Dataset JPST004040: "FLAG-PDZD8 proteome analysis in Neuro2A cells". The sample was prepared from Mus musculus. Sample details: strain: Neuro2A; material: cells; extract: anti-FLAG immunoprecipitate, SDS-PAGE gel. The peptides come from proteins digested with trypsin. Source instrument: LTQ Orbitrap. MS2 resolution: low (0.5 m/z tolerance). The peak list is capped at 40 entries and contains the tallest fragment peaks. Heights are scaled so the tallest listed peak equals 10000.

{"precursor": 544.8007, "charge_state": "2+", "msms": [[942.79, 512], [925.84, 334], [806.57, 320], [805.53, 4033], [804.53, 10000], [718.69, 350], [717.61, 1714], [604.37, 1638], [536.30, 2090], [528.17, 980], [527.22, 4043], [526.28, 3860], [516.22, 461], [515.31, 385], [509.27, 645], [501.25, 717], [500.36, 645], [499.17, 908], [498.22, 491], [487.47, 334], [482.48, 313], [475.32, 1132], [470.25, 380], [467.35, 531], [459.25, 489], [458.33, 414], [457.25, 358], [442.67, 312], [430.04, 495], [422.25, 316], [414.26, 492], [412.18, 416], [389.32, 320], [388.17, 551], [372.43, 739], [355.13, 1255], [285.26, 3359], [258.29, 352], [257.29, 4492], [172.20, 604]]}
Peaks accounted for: b1 (172.20), a2 (257.29), b2 (285.26), b3-NH3 (355.13), b3 (372.43), y3 (388.17), y4-NH3 (458.33), b4-H2O (467.35), y4 (475.32), y5 (604.37), y6 (717.61), y6 M+1 (718.69), y7 (804.53), y7 M+1 (805.53)
Proposed sequence: (+57.02)-NLSLESQIK (80%); something else (20%)